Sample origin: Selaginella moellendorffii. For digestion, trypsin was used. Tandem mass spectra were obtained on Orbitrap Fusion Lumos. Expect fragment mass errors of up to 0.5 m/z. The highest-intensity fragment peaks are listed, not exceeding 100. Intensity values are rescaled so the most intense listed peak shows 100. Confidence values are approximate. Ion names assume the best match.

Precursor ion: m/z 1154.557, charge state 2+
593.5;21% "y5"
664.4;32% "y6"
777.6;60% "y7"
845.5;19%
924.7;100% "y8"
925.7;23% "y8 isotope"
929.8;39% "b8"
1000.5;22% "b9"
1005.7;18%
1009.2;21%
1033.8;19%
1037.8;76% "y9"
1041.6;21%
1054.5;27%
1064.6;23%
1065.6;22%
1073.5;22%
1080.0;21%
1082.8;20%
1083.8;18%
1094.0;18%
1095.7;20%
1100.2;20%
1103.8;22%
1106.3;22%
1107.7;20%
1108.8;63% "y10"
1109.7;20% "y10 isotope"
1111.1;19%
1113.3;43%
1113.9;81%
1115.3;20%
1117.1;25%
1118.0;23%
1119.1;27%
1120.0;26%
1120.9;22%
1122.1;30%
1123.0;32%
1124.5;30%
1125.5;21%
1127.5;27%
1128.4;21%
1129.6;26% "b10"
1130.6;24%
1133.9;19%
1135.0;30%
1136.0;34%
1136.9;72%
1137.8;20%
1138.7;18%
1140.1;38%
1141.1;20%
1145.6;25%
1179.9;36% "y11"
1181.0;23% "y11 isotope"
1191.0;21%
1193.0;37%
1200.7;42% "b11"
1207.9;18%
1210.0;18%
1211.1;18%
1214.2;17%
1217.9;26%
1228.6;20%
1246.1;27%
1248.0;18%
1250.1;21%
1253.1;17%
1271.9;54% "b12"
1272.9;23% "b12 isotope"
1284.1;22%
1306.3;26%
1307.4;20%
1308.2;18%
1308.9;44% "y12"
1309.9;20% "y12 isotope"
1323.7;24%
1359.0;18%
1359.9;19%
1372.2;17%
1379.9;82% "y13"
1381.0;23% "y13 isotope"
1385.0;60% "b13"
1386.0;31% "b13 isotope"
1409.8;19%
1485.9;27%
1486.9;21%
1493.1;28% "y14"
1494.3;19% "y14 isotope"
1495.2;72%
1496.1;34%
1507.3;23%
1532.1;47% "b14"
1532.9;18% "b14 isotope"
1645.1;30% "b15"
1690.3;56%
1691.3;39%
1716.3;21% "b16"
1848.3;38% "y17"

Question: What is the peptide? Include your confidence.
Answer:
* ALM[Oxidation]EPEEIAEAALFLASDESR [99%]

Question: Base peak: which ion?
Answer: Ion y8 is the peak at m/z 924.7: the last 8 residues (FLASDESR), charge 1+.

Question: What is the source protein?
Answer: Uncharacterized protein (SELMODRAFT_88869, D8R9B0), residues 222 to 242.

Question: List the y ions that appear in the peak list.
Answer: y5, y6, y7, y8, y9, y10, y11, y12, y13, y14 and y17.